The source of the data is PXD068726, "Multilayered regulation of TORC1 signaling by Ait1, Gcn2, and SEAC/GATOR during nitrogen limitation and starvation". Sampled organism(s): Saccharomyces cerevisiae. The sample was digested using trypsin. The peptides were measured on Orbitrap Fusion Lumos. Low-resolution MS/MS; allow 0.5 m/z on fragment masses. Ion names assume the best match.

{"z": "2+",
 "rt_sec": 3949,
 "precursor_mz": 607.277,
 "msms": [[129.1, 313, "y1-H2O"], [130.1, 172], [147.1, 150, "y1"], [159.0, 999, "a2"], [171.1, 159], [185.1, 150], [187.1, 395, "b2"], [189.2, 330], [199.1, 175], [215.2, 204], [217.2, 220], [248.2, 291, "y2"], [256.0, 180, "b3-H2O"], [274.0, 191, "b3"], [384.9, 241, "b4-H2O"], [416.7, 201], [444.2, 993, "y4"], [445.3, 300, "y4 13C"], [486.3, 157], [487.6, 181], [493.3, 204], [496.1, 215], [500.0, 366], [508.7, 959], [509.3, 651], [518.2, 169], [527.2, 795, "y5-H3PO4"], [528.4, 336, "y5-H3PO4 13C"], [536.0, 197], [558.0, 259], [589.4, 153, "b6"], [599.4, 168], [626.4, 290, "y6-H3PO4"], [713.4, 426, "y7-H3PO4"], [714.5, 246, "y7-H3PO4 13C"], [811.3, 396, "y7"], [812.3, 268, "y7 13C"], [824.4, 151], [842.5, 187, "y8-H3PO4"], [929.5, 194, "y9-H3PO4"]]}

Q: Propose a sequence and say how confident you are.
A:
1) DASESVT(ph)PVTK, confident

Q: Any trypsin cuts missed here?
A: None.

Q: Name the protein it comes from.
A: Phosphatidate cytidylyltransferase (CDS1, P38221), residues 38 to 48.

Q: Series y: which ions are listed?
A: y1, y2, y4 and y7.